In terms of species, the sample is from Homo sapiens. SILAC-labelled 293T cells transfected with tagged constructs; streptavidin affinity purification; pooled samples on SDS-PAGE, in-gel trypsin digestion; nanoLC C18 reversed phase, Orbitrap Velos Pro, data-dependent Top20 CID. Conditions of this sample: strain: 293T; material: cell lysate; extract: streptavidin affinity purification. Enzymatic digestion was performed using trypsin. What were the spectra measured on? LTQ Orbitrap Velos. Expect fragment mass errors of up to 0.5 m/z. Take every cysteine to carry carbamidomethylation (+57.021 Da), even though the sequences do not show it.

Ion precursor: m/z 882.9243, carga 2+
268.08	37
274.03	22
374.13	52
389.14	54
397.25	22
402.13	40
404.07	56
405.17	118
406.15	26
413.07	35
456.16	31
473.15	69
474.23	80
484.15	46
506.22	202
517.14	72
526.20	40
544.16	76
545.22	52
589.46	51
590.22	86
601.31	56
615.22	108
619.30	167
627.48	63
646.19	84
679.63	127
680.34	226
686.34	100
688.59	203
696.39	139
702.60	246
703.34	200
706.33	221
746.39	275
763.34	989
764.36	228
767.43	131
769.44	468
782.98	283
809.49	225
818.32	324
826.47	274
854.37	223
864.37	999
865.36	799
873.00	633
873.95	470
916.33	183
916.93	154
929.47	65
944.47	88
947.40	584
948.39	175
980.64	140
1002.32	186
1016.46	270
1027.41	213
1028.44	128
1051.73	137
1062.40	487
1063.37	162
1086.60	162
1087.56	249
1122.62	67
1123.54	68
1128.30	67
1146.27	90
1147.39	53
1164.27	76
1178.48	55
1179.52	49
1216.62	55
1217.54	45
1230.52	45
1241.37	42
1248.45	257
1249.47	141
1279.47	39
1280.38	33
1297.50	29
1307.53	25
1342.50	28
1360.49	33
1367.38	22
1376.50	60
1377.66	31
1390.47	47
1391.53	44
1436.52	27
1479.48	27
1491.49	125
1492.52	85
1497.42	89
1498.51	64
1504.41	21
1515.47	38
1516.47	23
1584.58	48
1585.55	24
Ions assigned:
  268.08 y2
  274.03 b2
  389.14 b3
  405.17 y3
  406.15 y3 isotope
  474.23 y9++
  506.22 y4
  517.14 b4
  601.31 y5-H2O
  619.30 y5
  686.34 b5-NH3
  703.34 b5
  706.33 y6
  746.39 y13++ or y7-NH3
  763.34 y7
  764.36 y7 isotope
  818.32 b6
  826.47 y14++
  929.47 y9-H2O
  947.40 y9
  948.39 y9 isotope
  1002.32 b8
  1062.40 y10
  1063.37 y10 isotope
  1128.30 b10-H2O
  1146.27 b10
  1147.39 b10 isotope
  1230.52 y11-H2O
  1241.37 b11-H2O
  1248.45 y11
  1249.47 y11 isotope
  1342.50 b12-H2O
  1360.49 b12
  1376.50 y12
  1377.66 y12 isotope
  1479.48 b13-H2O
  1491.49 y13
  1492.52 y13 isotope
  1497.42 b13
  1498.51 b13 isotope
  1584.58 b14
  1585.55 b14 isotope
Candidate sequences:
* ICDQWDALGSLTHSR[Label:13C(6)], very strong
Mods: a heavy SILAC label on R15
Formula: C68[13C]6H115N23O25S
Precursor mass error: -0.9 ppm
Matched intensity: 43%
Cleavages seen: 13 of 14
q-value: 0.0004
Protein's organism: Homo sapiens
Neutral mass: 1763.834 Da
Order not fixed by the main ion series: A7-L8